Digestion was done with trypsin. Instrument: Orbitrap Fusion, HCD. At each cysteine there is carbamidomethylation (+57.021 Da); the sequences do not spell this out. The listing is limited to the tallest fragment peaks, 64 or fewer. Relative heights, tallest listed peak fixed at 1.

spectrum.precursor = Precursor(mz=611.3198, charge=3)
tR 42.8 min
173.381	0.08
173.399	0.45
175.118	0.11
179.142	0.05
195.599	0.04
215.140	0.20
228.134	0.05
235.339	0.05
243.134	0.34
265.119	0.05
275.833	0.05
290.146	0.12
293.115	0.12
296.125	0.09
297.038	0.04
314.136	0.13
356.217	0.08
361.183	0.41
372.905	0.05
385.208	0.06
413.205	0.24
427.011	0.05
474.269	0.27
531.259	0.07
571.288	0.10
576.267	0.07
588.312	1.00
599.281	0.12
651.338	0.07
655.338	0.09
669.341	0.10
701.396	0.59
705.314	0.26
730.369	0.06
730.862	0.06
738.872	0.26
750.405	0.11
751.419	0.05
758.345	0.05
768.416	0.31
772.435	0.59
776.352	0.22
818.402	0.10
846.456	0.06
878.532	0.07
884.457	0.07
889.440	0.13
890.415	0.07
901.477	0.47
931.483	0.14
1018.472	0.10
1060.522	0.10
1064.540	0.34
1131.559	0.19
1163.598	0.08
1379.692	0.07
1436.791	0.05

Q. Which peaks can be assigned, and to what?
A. [(175.12, "y(1) +R"), (290.15, "y(2) +D"), (361.18, "y(3) +A"), (474.27, "y(4) +I"), (588.31, "y(5) +N"), (701.40, "y(6) +I"), (772.44, "y(7) +A"), (901.48, "y(8) +E"), (1064.54, "y(9) +Y"), (1163.60, "y(10) +V"), (1379.69, "y(12) +SE"), (738.87, "y(13)(2+) +P"), (243.13, "b(2) +EL"), (356.22, "b(3) +L"), (669.34, "b(6) +PSE"), (768.42, "b(7) +V"), (931.48, "b(8) +Y"), (1060.52, "b(9) +E"), (1131.56, "b(10) +A"), (571.29, "y(5)-NH3"), (884.46, "y(8)-NH3"), (651.34, "b(6)-H2O"), (750.41, "b(7)-H2O"), (215.14, "a(2)"), (228.13, "IN internal"), (265.12, "YE-CO internal"), (293.12, "YE internal"), (296.13, "PSE-H2O internal"), (314.14, "PSE internal"), (413.21, "PSEV internal"), (576.27, "PSEVY internal"), (705.31, "PSEVYE internal")]

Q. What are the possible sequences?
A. ELLPSEVYEAINIADR
Confidence in the match: near certain, 99%

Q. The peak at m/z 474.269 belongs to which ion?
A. The annotation at m/z 474.269 is y(4), which stands for the last 4 residues (IADR), charge 1+.

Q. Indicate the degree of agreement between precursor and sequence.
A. The error is +0.7 ppm relative to the theoretical m/z of 611.3194.

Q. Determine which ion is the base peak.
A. mz=588.312; ion=y(5); description=the last 5 residues (NIADR), charge 1+